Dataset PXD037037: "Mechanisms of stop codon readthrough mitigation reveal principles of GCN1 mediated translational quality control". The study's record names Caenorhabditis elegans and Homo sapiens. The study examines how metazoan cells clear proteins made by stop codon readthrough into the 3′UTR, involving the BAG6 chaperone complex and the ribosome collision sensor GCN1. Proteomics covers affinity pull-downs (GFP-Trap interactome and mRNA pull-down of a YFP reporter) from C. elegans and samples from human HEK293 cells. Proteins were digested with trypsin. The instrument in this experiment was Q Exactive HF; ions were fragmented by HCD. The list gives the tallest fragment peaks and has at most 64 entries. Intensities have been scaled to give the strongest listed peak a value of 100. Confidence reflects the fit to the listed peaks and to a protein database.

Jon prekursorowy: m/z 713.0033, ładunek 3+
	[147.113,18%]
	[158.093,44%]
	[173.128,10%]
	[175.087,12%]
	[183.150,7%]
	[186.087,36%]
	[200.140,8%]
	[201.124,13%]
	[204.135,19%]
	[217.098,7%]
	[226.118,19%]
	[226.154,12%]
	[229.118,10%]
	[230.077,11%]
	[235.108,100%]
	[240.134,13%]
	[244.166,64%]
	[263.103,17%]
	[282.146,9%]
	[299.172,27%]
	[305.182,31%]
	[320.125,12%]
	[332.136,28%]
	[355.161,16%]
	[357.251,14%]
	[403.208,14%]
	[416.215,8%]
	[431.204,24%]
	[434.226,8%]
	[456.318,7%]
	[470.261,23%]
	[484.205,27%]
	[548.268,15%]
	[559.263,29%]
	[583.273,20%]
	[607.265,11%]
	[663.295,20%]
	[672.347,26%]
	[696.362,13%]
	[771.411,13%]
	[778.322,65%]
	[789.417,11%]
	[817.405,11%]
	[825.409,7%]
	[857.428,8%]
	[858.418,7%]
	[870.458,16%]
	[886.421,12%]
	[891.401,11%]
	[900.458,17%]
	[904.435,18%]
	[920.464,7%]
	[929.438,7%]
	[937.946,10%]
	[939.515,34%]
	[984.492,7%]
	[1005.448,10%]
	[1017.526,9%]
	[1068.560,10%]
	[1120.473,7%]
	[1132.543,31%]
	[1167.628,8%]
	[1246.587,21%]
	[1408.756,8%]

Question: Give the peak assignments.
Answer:
y1 +K 147.113
y2 +G 204.135
y3 +T 305.182
y4 +E 434.226
y5 +N 548.268
y6 +D 663.295
y7 +D 778.322
y8 +I 891.401
y9 +N 1005.448
y10 +D 1120.473
y17(2+) 937.946
b2 +DF 263.103
b3 +G 320.125
b5 +MR 607.265
b7 +PI 817.405
b8 +S 904.435
b9 +L 1017.526
b10 +D 1132.543
b11 +N 1246.587
y4-H2O 416.215
y17-NH3(2+) 929.438
b8-H2O 886.421
a2 235.108
int IS-CO 173.128
int IS 201.124
int LD 229.118
int DN 230.077

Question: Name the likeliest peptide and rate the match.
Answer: DFGMRPISLDNIDDNETGK
Est. probability: 99%

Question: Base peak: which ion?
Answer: mz=235.108; ion=a2; description=the first 2 residues (DF), charge 1+, minus CO

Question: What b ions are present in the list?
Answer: b2, b3, b5, b7, b8, b9, b10 and b11.

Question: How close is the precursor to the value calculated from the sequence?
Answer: Taking 713.0004 as the calculated m/z, the error equals +4.1 ppm.

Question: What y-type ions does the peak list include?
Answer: y1, y2, y3, y4, y5, y6, y7, y8, y9, y10 and y17.